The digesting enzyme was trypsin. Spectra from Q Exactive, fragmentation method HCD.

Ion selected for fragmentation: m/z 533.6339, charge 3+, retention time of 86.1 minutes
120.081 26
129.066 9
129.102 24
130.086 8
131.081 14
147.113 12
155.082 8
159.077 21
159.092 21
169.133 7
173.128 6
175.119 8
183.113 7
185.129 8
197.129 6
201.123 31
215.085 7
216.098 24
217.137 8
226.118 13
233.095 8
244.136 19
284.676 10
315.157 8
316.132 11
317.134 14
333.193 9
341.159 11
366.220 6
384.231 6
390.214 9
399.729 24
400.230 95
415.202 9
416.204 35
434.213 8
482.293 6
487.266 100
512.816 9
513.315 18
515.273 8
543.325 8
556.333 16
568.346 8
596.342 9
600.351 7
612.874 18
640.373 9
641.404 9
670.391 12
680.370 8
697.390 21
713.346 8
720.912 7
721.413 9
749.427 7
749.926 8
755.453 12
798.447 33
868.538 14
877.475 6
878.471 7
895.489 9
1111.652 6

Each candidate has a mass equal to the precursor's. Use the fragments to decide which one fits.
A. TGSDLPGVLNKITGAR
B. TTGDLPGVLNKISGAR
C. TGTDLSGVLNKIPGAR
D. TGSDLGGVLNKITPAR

Result: C, TGTDLSGVLNKIPGAR. In terms of matched b and y ions, the counts are 4 for A, 7 for B, 14 for C and 4 for D.

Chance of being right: 0.99
Matched peaks: a2 = 131.08; b2 = 159.08; y1 = 175.12; PGA internal = 226.12; y4 = 400.23; y10^2 = 512.82; y5 = 513.32; y11^2 = 556.33; y12^2 = 612.87; y6 = 641.40; y13^2 = 670.39; b8-H2O = 713.35; y14^2 = 720.91; y14^2 13C = 721.41; y15^2 = 749.43; y15^2 13C = 749.93; y7 = 755.45; y8 = 868.54; y11 = 1111.65